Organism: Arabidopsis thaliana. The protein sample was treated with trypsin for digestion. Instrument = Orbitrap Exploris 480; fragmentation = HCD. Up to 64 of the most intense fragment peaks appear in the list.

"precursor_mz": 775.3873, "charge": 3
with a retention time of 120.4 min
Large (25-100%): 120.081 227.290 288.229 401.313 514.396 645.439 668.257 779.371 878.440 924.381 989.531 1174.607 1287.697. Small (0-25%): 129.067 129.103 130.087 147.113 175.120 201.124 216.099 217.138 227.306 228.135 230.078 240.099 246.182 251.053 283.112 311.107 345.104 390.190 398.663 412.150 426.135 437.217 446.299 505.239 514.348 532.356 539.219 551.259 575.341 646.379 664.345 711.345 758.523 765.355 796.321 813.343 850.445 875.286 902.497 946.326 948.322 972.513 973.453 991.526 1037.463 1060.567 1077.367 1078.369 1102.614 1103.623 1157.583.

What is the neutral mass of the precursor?
It is 2323.140 Da, since (m/z − 1.00728) × 3 gives that value.

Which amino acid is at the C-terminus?
Residue: lysine (K).

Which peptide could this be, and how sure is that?
M[Oxidation]YDLEQQIINASQQAESLVK (0.99)

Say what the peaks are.
129.103 y1-18; 130.087 y1-17; 147.113 y1; 246.182 y2; 283.112 a2; 311.107 b2; 426.135 b3; 446.299 y4; 539.219 b4; 575.341 y5; 646.379 y6; 668.257 b5; 796.321 b6; 902.497 y8; 924.381 b7; 989.531 y9; 1037.463 b8; 1060.567 y10; 1157.583 y11-17; 1174.607 y11; 1287.697 y12